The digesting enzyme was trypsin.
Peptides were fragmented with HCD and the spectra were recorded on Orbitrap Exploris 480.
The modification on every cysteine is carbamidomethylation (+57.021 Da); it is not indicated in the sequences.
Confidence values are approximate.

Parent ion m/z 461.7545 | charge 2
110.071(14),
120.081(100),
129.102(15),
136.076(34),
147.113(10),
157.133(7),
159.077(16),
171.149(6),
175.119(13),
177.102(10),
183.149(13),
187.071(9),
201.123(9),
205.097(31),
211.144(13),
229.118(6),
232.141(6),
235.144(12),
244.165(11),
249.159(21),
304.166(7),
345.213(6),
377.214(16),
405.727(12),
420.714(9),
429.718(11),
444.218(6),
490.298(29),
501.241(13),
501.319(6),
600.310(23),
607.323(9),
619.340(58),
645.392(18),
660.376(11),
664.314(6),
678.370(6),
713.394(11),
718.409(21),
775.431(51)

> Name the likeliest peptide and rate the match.
FGVEITTR 99%

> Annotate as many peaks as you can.
m/z 120.081: Imm-F
m/z 175.119: y1
m/z 177.102: a2
m/z 201.123: int. VE-CO
m/z 205.097: b2
m/z 229.118: int. VE
m/z 304.166: b3
m/z 377.214: y3
m/z 490.298: y4
m/z 619.340: y5
m/z 718.409: y6
m/z 775.431: y7

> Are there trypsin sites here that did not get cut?
No site was missed.